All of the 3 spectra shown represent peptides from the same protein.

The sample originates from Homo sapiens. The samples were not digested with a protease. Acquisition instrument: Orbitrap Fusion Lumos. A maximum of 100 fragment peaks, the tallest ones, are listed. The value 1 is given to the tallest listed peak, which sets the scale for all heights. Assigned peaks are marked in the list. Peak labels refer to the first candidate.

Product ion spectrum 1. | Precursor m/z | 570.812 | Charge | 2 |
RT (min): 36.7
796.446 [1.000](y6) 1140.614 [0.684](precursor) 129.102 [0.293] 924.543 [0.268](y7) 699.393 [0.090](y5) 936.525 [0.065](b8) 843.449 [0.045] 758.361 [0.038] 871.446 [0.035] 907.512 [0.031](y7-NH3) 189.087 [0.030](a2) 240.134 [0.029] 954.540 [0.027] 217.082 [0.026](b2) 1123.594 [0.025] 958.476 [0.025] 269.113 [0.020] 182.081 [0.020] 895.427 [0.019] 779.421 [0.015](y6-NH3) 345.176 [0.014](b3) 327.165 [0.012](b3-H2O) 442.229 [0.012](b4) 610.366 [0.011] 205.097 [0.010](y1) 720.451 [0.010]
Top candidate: SEKPPRLQW (confident)
Probable second peptide in the scan: LMERNNLSY, charge 2, m/z 570.28; its peaks: y1 182.081, y2 269.113, b6 758.361, b7 871.446, y7 895.427, b8 958.476

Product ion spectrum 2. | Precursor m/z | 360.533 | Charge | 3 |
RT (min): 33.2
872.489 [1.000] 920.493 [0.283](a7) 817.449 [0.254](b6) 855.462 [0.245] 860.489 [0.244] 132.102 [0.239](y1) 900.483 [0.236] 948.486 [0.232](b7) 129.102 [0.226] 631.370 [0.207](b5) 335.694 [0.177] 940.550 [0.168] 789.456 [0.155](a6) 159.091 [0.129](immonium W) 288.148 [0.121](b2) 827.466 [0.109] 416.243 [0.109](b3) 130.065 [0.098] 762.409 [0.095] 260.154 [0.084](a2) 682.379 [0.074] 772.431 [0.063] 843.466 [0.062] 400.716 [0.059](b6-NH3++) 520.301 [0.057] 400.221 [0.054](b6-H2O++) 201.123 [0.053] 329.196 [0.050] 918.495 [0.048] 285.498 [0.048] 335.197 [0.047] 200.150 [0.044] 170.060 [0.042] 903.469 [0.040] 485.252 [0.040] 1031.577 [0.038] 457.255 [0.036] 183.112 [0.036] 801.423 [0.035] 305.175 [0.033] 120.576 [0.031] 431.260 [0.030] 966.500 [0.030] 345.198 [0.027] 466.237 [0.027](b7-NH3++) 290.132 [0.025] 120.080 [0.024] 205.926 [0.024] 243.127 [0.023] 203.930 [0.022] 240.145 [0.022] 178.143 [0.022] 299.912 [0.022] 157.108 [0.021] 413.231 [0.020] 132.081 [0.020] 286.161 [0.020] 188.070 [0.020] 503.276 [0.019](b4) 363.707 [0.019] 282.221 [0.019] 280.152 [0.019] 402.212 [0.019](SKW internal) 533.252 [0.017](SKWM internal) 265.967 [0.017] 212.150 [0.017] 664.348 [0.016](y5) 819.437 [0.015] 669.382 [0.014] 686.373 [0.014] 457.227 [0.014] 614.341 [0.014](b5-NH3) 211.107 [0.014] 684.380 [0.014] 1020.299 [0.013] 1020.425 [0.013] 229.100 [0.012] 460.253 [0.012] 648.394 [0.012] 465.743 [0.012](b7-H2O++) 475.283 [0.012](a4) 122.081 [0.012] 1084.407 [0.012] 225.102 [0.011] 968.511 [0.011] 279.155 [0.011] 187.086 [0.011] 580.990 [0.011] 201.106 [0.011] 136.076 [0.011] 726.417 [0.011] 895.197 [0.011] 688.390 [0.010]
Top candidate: RMKSKWML (confident)

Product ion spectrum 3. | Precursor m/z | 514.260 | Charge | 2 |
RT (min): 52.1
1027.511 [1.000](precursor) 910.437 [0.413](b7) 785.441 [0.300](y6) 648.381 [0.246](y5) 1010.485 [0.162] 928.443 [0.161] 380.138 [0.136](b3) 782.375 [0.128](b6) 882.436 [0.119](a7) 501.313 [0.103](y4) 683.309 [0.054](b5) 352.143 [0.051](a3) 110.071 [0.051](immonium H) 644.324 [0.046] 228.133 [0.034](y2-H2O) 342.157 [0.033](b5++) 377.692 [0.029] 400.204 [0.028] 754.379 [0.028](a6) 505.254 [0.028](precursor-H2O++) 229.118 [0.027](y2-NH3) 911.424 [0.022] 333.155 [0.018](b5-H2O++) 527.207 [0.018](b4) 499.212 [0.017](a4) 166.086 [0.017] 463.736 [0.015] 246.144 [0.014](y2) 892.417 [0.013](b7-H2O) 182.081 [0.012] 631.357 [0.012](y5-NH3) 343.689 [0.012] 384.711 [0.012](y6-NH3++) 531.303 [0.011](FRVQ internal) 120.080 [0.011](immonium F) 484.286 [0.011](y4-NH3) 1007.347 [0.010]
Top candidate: [-17.0265]-QMHFRVQV (confident)

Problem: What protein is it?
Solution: Cytoplasmic 60S subunit biogenesis factor ZNF622 (ZNF622, Q969S3).

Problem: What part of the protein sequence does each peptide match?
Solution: SEKPPRLQW (174-182), RMKSKWML (450-457), QMHFRVQV (468-475).

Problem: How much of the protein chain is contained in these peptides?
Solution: Covered: 25 of 477 residues = 5%.